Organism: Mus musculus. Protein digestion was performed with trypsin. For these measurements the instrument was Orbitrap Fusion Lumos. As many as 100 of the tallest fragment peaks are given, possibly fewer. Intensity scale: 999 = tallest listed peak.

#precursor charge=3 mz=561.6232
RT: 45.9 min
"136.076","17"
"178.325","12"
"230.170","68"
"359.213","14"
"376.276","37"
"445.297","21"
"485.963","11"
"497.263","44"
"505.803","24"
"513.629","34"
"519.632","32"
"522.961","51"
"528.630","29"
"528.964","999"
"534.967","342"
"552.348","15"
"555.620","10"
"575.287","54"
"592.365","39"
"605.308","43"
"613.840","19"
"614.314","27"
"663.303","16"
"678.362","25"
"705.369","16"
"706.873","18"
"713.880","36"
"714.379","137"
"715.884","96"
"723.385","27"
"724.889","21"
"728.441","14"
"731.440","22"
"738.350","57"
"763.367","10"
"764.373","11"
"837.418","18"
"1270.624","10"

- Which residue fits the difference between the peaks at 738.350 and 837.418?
  The peaks are 99.068 apart, matching valine (V) with residue mass 99.068.

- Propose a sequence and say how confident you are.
  * (+229.16)-ESEYVRFS(+79.97)K(+229.16): 99%

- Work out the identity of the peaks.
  [(528.96, "parent-H3PO4^3"), (230.17, "intact tag"), (738.35, "b4"), (575.29, "b3"), (497.26, "b6^2"), (605.31, "b8-H3PO4^2"), (592.37, "y3-H3PO4"), (376.28, "y1"), (505.80, "y6-H3PO4^2"), (445.30, "y2-H3PO4"), (613.84, "y8-H3PO4^2"), (837.42, "b5"), (136.08, "imm. Y"), (359.21, "b1"), (555.62, "parent-H2O^3")]

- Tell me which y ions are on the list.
  y1.

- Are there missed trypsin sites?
  1; cleavage was missed after R6.

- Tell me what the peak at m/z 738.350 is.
  The m/z 738.350 peak is b4, meaning the first 4 residues (ESEY), charge 1+.

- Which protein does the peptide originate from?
  Titin (Ttn, A2ASS6), residues 29395 to 29403.